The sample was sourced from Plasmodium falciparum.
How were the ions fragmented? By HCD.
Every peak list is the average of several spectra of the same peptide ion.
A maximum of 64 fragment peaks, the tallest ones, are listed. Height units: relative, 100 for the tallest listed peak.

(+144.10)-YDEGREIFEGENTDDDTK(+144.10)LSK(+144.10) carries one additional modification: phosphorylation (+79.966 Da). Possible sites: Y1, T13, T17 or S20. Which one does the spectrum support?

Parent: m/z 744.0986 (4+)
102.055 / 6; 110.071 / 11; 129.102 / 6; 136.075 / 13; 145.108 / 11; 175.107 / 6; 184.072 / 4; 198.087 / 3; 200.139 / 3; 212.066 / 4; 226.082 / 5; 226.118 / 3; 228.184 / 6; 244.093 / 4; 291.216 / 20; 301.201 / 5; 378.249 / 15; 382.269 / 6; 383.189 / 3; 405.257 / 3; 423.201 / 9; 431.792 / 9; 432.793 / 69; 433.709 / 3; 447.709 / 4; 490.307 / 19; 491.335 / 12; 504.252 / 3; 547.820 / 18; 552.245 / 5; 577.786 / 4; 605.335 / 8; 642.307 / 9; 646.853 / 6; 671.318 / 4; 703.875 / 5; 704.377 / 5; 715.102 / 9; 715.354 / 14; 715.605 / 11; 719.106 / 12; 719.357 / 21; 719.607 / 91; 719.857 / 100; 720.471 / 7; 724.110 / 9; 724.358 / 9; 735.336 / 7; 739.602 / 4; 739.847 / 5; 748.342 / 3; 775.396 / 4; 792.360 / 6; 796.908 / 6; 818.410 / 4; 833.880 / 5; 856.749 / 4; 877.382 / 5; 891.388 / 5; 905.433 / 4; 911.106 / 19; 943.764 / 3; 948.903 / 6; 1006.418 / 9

Modified at T13: (+144.10)-YDEGREIFEGENT(+79.97)DDDTK(+144.10)LSK(+144.10). Supporting ion data: y(5)++ at 432.793, y(6)++ at 490.307 and y(7)++ at 547.820. Fit: T13, not T17. ion(s): y(5)++ at 432.793, y(6)++ at 490.307 and y(7)++ at 547.820 | fits: T13 | does not fit: S20. With the modification on T13 there is a fit to b(2) at 423.201, b(9)++ at 642.307 and b(11)++ at 735.336; with it on Y1 there is not.

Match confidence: almost certain
Matched peaks: 102.055 imm E, 136.075 imm Y, 145.108 cleaved tag, 226.082 int EN-H2O, 244.093 int EN, 291.216 y(1), 378.249 y(2), 382.269 y(4)++, 383.189 b(5)++, 423.201 b(2), 432.793 y(5)++, 447.709 b(6)++, 490.307 y(6)++, 491.335 y(3), 504.252 b(7)++, 547.820 y(7)++, 552.245 b(3), 577.786 b(8)++, 605.335 y(8)++, 642.307 b(9)++, 646.853 y(9)-H3PO4++, 703.875 y(10)-H3PO4++, 704.377 y(10)-H3PO4++ 13C, 719.607 precursor-H3PO4++++, 719.857 precursor-H3PO4++++ 13C, 735.336 b(11)++, 739.602 precursor-H2O++++, 739.847 precursor-NH3++++, 748.342 b(5)-NH3, 792.360 b(12)++, 796.908 y(12)-H3PO4++, 833.880 b(13)-H3PO4++, 877.382 b(6)-NH3, 891.388 b(14)-H3PO4++, 948.903 b(15)-H3PO4++, 1006.418 b(16)-H3PO4++